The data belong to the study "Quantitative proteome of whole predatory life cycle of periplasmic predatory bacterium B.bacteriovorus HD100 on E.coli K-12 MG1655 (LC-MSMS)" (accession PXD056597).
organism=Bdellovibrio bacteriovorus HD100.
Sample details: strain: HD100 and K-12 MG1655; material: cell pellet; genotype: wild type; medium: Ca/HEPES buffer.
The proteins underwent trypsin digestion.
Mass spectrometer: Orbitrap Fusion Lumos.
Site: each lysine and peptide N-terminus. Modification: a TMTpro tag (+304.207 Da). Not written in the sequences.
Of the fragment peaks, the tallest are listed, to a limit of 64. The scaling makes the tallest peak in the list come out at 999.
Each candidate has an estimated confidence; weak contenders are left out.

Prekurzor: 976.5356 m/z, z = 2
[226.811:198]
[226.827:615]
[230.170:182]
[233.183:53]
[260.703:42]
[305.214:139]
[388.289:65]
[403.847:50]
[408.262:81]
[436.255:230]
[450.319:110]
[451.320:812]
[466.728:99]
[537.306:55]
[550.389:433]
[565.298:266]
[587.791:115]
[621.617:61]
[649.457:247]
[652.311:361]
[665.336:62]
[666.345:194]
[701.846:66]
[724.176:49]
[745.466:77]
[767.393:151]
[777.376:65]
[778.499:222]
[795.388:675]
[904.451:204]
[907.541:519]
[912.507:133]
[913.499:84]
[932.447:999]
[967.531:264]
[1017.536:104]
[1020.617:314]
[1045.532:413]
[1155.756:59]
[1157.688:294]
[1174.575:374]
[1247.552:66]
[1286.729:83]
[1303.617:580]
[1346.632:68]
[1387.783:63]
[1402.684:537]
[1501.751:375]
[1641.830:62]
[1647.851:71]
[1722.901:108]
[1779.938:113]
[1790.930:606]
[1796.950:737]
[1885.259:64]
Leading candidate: METEHIEEVVK 99%
Modifications: only the fixed ones
Chemical formula: C73[13C]14H144N16[15N]4O27S
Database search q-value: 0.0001
Species: Bdellovibrio bacteriovorus
Residues whose order the peaks leave open: none
Interpreted peaks:
451.320,y1
550.389,y2
649.457,y3
778.499,y4
907.541,y5
1020.617,y6
1157.688,y7
1286.729,y8
1387.783,y9
436.255,b1
565.298,b2
666.345,b3
795.388,b4
932.447,b5
466.728,b5^2+
1045.532,b6
1174.575,b7
587.791,b7^2+
1303.617,b8
652.311,b8^2+
1402.684,b9
701.846,b9^2+
1501.751,b10
777.376,b4-H2O
408.262,a1
537.306,a2
767.393,a4
904.451,a5
1017.536,a6
967.531,parent-H2O^2+
305.214,tag ion